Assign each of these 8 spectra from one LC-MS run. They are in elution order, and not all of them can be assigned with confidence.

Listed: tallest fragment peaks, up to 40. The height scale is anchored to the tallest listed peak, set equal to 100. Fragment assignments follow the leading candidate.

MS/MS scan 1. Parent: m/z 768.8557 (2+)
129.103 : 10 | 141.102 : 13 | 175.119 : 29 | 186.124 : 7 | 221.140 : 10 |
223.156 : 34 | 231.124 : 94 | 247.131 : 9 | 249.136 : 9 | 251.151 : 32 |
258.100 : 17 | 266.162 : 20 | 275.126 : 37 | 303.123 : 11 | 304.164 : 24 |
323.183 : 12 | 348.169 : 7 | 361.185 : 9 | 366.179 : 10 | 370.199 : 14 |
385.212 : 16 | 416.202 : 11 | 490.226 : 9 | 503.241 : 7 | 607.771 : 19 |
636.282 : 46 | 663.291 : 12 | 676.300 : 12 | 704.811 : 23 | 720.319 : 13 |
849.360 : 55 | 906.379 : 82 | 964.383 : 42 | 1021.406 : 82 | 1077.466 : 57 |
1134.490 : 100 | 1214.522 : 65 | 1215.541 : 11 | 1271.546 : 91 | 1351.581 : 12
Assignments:
1134.490: y9
1271.546: y10
906.379: y7
1021.406: y8
849.360: y6
636.282: y10^2+
275.126: HH internal
223.156: HL-CO internal
251.151: HL internal
175.119: y1
304.164: y2
704.811: y11^2+
266.162: b2
385.212: b3-H2O
720.319: y5
1215.541: b10-H2O
366.179: HLD internal
247.131: HH-CO internal
490.226: y3
249.136: b2-NH3
Top candidate: KHHLDGETEE(cam)ER
Chance of being right: 45%
Not ruled out: KHHLDGETEEE(cam)R - 20%

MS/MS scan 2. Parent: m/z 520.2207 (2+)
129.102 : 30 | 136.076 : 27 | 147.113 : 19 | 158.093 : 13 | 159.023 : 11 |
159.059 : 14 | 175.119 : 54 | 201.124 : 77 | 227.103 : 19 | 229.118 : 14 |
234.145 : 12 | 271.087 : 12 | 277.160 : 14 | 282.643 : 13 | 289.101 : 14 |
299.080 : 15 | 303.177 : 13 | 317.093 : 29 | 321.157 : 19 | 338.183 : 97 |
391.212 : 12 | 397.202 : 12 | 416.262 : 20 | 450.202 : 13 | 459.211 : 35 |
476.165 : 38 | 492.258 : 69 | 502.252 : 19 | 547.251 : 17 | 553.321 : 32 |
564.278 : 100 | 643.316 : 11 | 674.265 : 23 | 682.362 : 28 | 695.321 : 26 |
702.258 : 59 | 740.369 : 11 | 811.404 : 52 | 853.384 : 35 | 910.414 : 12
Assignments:
564.278: y4
338.183: y2
702.258: b7
175.119: y1
476.165: b5
136.076: Y immonium
695.321: y5
674.265: a7
227.103: PE internal
321.157: y2-NH3
547.251: y4-NH3
158.093: y1-NH3
450.202: y3-NH3
282.643: y4^2+
Top candidate: M(ox)GGT(-h2o)MPEYR
Chance of being right: 50%

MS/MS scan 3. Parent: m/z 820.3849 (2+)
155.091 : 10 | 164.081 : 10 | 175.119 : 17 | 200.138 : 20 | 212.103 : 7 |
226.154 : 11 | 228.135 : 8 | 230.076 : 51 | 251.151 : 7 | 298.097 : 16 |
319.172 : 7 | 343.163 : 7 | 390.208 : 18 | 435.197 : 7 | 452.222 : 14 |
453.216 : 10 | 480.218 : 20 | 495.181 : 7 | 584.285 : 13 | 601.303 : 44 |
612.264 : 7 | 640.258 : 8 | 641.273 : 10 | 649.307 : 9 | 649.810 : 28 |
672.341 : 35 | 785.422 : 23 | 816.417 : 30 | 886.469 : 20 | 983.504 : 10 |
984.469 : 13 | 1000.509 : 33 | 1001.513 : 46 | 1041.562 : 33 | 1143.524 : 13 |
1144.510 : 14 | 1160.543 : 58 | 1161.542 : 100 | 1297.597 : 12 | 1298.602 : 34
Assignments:
1160.543: y11
230.076: b2
601.303: y6
672.341: y7
1000.509: y10
785.422: y8
886.469: y9
480.218: b4
390.208: y4
175.119: y1
298.097: HC(cam) internal
452.222: a4
1143.524: y11-NH3
1297.597: y12
649.307: y12^2+
319.172: y3
343.163: b3
251.151: IH internal
212.103: PN internal
Top candidate: NN(deam)IHC(cam)NTIAPNAGSR
Chance of being right: 55%
Not ruled out: N(deam)NIHC(cam)NTIAPNAGSR - 40%

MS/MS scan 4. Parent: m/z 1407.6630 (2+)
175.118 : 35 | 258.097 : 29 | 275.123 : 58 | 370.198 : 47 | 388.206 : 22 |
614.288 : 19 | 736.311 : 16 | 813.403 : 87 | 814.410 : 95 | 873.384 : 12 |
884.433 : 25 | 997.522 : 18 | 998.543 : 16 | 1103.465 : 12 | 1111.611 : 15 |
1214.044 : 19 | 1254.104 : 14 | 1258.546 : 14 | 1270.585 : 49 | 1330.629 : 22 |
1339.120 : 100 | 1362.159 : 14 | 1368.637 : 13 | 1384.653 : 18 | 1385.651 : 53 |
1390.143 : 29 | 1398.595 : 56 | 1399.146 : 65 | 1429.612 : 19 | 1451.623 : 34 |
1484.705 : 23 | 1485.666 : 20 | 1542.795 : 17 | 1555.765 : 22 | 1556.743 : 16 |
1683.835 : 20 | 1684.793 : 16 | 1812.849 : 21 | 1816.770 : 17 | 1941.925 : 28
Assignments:
275.123: b2
1385.651: y11
370.198: b3-H2O
175.118: y1
884.433: y7
1484.705: y12
1555.765: y13
388.206: b3
1812.849: y15
1683.835: y14
614.288: y4
997.522: y8
1816.770: b15
736.311: b6
1258.546: b10
1368.637: y11-NH3
873.384: b7
Top candidate: HHLTSC(cam)HQEQAVN(deam)C(cam)LLGNVFYER as its M+1 isotope
Chance of being right: 90%
Modified residues: carbamidomethylation on C6, deamidation on N13 and carbamidomethylation on C14 | Calculated monoisotopic mass: 2812.2810 Da

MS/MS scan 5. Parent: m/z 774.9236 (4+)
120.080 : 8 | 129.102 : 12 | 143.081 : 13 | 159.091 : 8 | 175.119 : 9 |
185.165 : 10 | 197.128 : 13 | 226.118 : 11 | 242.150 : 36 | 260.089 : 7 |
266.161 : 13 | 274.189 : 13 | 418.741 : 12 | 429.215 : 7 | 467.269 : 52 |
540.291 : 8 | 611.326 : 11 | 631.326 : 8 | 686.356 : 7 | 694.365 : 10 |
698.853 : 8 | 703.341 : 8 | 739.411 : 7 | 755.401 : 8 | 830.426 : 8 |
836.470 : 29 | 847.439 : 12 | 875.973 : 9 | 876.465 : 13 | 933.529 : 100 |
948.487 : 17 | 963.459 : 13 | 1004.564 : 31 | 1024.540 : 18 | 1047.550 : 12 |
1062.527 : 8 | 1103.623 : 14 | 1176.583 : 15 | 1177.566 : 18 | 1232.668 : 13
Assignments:
933.529: y8
467.269: y8^2+
242.150: b3
1004.564: y9
836.470: y7
1024.540: y18^2+
1103.623: y10
266.161: HK internal
1232.668: y11
274.189: y2
143.081: b2
418.741: y7^2+
611.326: y5
175.119: y1
875.973: b15^2+
540.291: y4
159.091: W immonium
120.080: F immonium
429.215: LWE internal
739.411: y6
Top candidate: AAVLWELHKPFTIEDIEVAPPKAHEVR as its M+1 isotope
Chance of being right: 99%
Modified residues: none | Calculated monoisotopic mass: 3094.6604 Da

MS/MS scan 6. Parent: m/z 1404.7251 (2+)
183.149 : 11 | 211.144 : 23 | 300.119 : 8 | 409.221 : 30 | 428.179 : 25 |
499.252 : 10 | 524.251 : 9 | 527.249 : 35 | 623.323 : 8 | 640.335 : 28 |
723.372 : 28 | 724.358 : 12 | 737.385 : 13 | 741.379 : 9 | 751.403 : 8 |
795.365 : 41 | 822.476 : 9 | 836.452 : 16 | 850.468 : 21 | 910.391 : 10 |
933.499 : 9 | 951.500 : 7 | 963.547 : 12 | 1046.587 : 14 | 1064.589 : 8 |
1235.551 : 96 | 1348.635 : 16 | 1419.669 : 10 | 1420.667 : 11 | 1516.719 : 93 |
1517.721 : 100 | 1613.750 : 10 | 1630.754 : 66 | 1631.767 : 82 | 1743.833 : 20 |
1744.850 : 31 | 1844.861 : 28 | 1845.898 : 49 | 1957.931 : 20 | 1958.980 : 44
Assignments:
1517.721: y14 isotope
1235.551: y11
1516.719: y14
1631.767: y15
1845.898: y17
1958.980: y18
795.365: y7
527.249: PDSQV internal
1744.850: y16
409.221: y3
640.335: PDSQVL internal
428.179: PDSQ internal
211.144: b2
850.468: b8
1348.635: y12
1046.587: b10-H2O
963.547: b9
1420.667: y13 isotope
183.149: a2
910.391: y8
1613.750: y15-H2O
1419.669: y13
524.251: y4
822.476: a8
751.403: b7
1064.589: b10
300.119: PDS internal
Top candidate: LPIPDSQVLTIN(deam)PALPVEDAAEDYAR
Chance of being right: 85%
Modified residues: deamidation on N12 | Calculated monoisotopic mass: 2807.4229 Da

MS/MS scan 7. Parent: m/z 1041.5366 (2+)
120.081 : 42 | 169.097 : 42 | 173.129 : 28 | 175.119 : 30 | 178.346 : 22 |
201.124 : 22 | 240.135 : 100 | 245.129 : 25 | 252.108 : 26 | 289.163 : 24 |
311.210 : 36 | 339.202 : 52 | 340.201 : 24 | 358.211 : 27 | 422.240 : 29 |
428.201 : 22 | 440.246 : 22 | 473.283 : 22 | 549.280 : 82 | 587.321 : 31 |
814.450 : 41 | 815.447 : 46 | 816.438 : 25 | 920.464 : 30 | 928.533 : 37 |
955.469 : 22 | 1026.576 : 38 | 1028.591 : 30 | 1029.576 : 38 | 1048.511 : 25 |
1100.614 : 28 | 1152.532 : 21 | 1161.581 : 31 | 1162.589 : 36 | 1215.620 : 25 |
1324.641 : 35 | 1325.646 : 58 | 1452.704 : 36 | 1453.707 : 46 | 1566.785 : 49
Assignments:
549.280: y4
1325.646: y10
1566.785: y12
1453.707: y11
120.081: F immonium
1162.589: y9
175.119: y1
920.464: y7
Top candidate: ASPFLLQYIQ(deam)EEIPNYR
Chance of being right: 35%
Not ruled out: ASPFLLQ(deam)YIQEEIPNYR - 25%

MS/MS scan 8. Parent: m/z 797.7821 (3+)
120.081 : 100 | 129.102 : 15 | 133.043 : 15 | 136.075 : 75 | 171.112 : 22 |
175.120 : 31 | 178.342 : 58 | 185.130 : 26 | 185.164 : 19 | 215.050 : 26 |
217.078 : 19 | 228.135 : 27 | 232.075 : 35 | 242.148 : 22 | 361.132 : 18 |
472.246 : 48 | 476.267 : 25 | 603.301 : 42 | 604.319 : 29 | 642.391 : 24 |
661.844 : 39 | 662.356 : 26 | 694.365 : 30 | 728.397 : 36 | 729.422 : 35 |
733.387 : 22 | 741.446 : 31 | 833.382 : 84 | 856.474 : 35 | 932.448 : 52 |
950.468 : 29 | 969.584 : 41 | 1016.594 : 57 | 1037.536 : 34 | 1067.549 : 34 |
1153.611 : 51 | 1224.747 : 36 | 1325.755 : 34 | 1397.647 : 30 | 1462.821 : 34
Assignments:
969.584: y9
1224.747: y12
856.474: y8
232.075: b2
1325.755: y13
1462.821: y14
175.120: y1
642.391: y6
133.043: C(cam) immonium
Top candidate: AC(cam)QGISVVIHTAAIIDVTGVIPR as its M+1 isotope
Chance of being right: 85%
Modified residues: carbamidomethylation on C2 | Calculated monoisotopic mass: 2389.3152 Da

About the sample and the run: The biological material was derived from Mus musculus. The study asks how amino acids regulate ammonia removal and shows that SIRT4 removes lysine carbamylation from ornithine transcarbamylase (OTC K307) to inactivate it. These two runs are carbamyl-lysine-enriched peptide analyses of mouse liver, used to screen for carbamylated proteins. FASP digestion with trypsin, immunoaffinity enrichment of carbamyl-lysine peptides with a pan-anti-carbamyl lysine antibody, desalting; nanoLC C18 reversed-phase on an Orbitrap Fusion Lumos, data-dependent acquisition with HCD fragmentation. Enzyme: trypsin. Tandem mass spectra were obtained on Orbitrap Fusion Lumos by means of HCD fragmentation.